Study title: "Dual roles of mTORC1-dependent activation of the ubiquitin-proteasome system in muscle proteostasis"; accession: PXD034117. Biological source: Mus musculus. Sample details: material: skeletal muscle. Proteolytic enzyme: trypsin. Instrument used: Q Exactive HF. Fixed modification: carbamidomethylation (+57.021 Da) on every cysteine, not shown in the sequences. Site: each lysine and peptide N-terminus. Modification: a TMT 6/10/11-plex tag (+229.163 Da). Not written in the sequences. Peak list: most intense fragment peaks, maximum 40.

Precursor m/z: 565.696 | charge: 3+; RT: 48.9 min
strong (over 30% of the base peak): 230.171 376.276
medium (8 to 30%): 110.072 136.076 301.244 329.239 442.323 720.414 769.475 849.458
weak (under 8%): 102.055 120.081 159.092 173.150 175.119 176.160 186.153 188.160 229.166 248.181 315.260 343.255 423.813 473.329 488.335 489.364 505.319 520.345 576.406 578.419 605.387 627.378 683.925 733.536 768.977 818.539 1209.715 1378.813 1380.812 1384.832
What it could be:
  YLVDEIKK: confident
Chemical formula: C71[13C]12H138N13[15N]3O20
Residues the ladder does not order: Y1-V3
Ions assigned:
immonium E: 102.055
immonium Y: 136.076
whole tag: 230.171
y1: 376.276
y3 2+: 423.813
y4 2+: 488.335
b3: 605.387
b4: 720.414
y2: 733.536
b5: 849.458